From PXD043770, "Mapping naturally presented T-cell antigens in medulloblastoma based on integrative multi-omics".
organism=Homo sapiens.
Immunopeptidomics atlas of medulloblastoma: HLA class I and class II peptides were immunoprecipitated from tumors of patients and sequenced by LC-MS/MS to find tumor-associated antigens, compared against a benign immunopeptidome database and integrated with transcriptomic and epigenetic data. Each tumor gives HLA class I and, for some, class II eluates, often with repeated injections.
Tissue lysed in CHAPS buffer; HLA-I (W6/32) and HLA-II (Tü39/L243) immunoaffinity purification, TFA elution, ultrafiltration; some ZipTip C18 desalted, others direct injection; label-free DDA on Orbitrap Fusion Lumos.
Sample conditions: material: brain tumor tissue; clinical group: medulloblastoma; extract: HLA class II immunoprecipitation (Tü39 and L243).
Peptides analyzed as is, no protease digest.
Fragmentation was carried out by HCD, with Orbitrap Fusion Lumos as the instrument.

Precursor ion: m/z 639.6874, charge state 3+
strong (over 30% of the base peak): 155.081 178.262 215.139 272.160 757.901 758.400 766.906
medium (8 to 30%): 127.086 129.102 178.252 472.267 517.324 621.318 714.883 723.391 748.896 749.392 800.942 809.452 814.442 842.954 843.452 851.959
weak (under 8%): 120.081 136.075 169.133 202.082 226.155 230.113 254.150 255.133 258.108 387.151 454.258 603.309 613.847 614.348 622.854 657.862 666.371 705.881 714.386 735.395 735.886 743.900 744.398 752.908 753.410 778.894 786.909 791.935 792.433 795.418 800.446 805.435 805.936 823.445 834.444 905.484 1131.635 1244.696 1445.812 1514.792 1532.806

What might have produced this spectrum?
QEEKILRYALSNSIGPV, probability 0.99

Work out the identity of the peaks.
127.086 (internal GP-CO), 136.075 (imm Y), 155.081 (internal GP), 202.082 (internal SN), 215.139 (y2), 230.113 (a2), 254.150 (y3-H2O), 258.108 (b2), 272.160 (y3), 387.151 (b3), 613.847 (b10-H2O^2), 622.854 (b10^2), 657.862 (b11-NH3^2), 666.371 (b11^2), 714.386 (b12-H2O^2), 714.883 (b12-NH3^2), 723.391 (b12^2), 757.901 (b13-H2O^2), 758.400 (b13-NH3^2), 766.906 (b13^2), 814.442 (b14-H2O^2), 823.445 (b14^2), 842.954 (b15-H2O^2), 843.452 (b15-NH3^2), 851.959 (b15^2), 1244.696 (b10), 1514.792 (b13-H2O), 1532.806 (b13)

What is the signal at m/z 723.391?
m/z 723.391 is labelled b12^2, which refers to the first 12 residues (QEEKILRYALSN), charge 2+.

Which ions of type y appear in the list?
y2 and y3.

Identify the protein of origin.
Nidogen-1 (NID1, P14543), residues 644 to 660.